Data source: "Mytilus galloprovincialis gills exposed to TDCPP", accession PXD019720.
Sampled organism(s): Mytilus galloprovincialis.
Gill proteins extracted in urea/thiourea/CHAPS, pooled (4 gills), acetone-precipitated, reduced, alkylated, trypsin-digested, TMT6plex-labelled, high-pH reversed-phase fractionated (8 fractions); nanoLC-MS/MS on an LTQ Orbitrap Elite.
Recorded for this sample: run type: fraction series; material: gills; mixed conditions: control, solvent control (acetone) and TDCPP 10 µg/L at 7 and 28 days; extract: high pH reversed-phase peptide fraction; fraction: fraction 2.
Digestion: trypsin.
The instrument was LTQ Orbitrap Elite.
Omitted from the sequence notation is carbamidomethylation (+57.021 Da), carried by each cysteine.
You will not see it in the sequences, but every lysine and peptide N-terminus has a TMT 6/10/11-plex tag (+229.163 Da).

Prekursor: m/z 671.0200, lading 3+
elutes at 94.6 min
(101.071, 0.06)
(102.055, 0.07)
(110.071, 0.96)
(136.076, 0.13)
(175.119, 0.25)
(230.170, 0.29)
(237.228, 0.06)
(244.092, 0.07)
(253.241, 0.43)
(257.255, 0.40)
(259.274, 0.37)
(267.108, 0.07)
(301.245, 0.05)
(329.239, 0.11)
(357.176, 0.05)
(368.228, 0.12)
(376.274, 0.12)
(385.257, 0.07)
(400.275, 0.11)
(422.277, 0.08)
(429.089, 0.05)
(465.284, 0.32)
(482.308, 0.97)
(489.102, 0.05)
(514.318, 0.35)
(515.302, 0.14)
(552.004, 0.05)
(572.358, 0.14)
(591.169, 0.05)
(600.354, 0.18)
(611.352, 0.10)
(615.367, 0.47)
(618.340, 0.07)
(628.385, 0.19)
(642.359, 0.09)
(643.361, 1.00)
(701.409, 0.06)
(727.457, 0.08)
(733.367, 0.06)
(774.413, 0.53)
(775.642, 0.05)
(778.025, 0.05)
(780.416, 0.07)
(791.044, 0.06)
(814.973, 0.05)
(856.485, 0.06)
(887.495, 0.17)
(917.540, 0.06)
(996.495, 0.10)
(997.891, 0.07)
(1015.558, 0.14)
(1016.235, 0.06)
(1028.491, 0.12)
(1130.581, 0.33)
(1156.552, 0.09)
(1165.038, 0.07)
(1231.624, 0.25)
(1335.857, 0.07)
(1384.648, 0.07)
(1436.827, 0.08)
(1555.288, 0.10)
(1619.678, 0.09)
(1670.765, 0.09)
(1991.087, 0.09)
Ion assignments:
101.071 Imm-Q
102.055 Imm-E
110.071 Imm-H
136.076 Imm-Y
175.119 y1
230.170 tag ion
244.092 internal NE
267.108 internal EH
301.245 a1
329.239 b1
357.176 internal DQI
368.228 y3-NH3
385.257 y3
400.275 b2
465.284 y4-NH3
482.308 y4
514.318 b3
611.352 y5
615.367 a4
643.361 b4
774.413 y6
780.416 b5
887.495 y7
996.495 b7
1015.558 y8
1130.581 y9
1231.624 y10
What it could be: {"VANEHTDQIYEPPLR": "99%"}
Modified residues: only the fixed ones; Theoretical neutral mass: 2010.0373 Da; Share of listed intensity explained: 64%; Protein: Myosin VII (MGAL_10B076755, A0A8B6H951); Observed mass: 2010.038 Da; Stretches of unproven order: P13-L14